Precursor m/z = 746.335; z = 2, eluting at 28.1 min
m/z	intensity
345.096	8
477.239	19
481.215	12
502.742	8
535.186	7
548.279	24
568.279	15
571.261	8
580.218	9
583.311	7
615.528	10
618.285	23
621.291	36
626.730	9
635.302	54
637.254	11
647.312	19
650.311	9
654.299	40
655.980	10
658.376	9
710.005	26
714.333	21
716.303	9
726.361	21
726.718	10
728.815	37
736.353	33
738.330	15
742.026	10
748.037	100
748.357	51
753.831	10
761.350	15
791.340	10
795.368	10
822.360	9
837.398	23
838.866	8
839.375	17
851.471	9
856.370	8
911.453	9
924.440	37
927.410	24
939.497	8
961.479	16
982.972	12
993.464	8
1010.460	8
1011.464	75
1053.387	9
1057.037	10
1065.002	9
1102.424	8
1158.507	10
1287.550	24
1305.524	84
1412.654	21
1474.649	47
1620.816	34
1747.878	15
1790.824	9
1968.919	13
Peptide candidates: {"SVFM[Oxidation]SSTTSASGTGR": "99%"}
Mods: oxidation on M4 | Formula: C59H98N18O25S | Calculated monoisotopic mass: 1490.6671 Da | Explained intensity: 30% | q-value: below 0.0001 | From protein: E3 UFM1-protein ligase 1 (UFL1, O94874) | Residues: 519-533 | Residues the ladder does not order: S1-F3, S11-R15
Peak labels:
345.096	8	none
477.239	19	y5
481.215	12	b4
502.742	8	none
535.186	7	none
548.279	24	y6
568.279	15	none
571.261	8	none
580.218	9	none
583.311	7	none
615.528	10	none
618.285	23	y7-NH3
621.291	36	none
626.730	9	none
635.302	54	y7
637.254	11	b6-H2O
647.312	19	none
650.311	9	none
654.299	40	none
655.980	10	none
658.376	9	none
710.005	26	none
714.333	21	prec-CH4SO++
716.303	9	none
726.361	21	none
726.718	10	none
728.815	37	none
736.353	33	y8
738.330	15	none
742.026	10	none
748.037	100	none
748.357	51	none
753.831	10	none
761.350	15	none
791.340	10	none
795.368	10	none
822.360	9	none
837.398	23	y9
838.866	8	none
839.375	17	b8-H2O
851.471	9	none
856.370	8	none
911.453	9	none
924.440	37	y10
927.410	24	none
939.497	8	none
961.479	16	none
982.972	12	none
993.464	8	y11-H2O
1010.460	8	none
1011.464	75	y11
1053.387	9	none
1057.037	10	none
1065.002	9	none
1102.424	8	none
1158.507	10	y12
1287.550	24	y13-H2O
1305.524	84	none
1412.654	21	none
1474.649	47	none
1620.816	34	none
1747.878	15	none
1790.824	9	none
1968.919	13	none

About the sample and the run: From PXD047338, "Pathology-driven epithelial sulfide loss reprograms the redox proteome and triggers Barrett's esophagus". The origin of the sample is Homo sapiens. Sample details: material: esophageal biopsy. The sample was digested using trypsin. The experiment used timsTOF Pro 2 as its mass spectrometer.